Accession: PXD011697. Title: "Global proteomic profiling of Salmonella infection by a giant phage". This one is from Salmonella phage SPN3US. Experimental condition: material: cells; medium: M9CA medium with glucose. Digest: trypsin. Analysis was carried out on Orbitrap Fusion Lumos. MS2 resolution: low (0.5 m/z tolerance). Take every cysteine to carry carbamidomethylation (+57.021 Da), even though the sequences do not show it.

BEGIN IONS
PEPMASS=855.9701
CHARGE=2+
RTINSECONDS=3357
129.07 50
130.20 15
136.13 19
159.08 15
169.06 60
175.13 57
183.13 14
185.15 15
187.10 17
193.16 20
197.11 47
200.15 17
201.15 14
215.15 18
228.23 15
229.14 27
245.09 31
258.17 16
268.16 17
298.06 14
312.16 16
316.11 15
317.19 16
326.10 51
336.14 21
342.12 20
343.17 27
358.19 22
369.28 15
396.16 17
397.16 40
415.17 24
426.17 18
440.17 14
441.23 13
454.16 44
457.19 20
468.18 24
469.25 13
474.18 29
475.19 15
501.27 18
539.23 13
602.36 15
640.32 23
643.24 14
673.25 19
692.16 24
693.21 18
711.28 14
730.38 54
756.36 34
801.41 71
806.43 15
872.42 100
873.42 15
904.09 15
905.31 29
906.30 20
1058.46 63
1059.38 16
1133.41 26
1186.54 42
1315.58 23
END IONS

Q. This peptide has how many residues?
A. 17 residues in total.

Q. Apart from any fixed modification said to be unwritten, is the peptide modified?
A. No modifications to list.

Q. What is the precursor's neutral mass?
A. First m/z − 1.00728, then × 2: 1709.926 Da.

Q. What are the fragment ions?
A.
* 175.13 = y1 +R
* 501.27 = y5
* 602.36 = y6 +T
* 673.25 = y7 +A
* 730.38 = y8 +G
* 801.41 = y9 +A
* 872.42 = y10 +A
* 1058.46 = y11 +W
* 1186.54 = y12 +Q
* 1315.58 = y13 +E
* 756.36 = y15(2+) +PV
* 200.15 = b2 +KA
* 396.16 = b4 +PV
* 426.17 = y4-H2O
* 183.13 = b2-NH3
* 159.08 = immonium W
* 873.42 = y10+i
* 1059.38 = y11+i

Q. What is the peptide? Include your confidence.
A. KAPVEQWAAGATGLGVR (secure, 99%)

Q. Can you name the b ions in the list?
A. b2 and b4.

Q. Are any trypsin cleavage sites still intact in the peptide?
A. 1, on the C-terminal side of K1.